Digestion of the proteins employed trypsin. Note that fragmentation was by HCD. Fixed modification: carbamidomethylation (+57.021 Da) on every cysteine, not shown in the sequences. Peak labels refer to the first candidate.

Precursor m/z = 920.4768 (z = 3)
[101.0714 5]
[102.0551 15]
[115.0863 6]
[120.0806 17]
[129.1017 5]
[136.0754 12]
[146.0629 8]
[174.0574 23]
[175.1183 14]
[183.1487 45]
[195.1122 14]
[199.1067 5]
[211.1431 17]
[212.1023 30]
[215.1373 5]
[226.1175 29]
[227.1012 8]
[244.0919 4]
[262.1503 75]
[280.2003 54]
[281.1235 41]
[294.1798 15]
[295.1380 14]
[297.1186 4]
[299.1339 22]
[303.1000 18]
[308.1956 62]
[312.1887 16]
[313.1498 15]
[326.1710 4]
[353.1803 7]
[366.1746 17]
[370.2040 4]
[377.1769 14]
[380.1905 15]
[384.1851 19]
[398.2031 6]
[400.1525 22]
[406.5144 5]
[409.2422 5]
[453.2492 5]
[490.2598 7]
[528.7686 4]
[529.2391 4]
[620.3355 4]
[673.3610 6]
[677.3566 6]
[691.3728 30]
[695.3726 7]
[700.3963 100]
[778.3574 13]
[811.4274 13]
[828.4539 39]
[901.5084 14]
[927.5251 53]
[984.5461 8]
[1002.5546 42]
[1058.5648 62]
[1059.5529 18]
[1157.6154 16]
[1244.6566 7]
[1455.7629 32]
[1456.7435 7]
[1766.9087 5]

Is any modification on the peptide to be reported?
Yes. Mods: acetylation on the N-terminus.

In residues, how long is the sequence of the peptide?
Residues: 25.

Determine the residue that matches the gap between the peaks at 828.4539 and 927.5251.
The distance between the peaks is 99.0712, which fits the residue mass of valine (V), 99.0684.

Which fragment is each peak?
101.07  Imm-Q
102.06  Imm-E
146.06  a1
174.06  b1
175.12  y1
183.15  internal PI-CO
195.11  internal PP
199.11  internal TP
211.14  internal PI
212.10  internal PN
215.14  internal LT
226.12  internal PQ
227.10  internal EP
262.15  y2
281.12  internal PNS-H2O
294.18  internal PLT-H2O
295.14  internal PQS-H2O
299.13  internal PNS
303.10  b2
308.20  internal PPI
312.19  internal PLT
313.15  internal PQS
377.18  y3
384.19  internal PQSA
398.20  internal PNSV
400.15  b3
409.24  internal PLTP
490.26  y4
529.24  internal PNSVM
620.34  internal PPIPQS
700.40  y6
811.43  y7-NH3
828.45  y7
927.53  y8
1058.56  y9
1244.66  y11
1455.76  y13

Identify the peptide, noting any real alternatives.
(ac)-MEPPIPQSAPLTPNSVMVQPLLDSR
Conf.: almost certain, 99%